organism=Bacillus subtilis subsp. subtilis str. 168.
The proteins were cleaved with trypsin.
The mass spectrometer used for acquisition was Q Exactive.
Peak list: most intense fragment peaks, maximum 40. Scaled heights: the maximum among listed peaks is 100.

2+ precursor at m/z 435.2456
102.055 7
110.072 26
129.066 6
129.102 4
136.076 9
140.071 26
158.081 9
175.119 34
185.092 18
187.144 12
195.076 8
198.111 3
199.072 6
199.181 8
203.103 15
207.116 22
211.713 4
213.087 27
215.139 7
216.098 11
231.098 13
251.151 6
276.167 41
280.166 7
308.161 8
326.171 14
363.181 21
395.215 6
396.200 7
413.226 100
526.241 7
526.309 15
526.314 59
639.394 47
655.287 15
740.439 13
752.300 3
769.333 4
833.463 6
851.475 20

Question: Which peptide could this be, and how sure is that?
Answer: ETLLHTR, 99%

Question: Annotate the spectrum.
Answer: 413.226 y3, 639.394 y5, 276.167 y2, 175.119 y1, 213.087 b2-H2O, 110.072 imm(H), 526.309 y4, 203.103 a2, 326.171 b3-H2O, 231.098 b2, 740.439 y6, 187.144 int. TL-CO, 102.055 a1, 396.200 y3-NH3, 215.139 int. TL, 395.215 y3-H2O, 251.151 int. LH

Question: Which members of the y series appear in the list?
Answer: y1, y2, y3, y4, y5 and y6.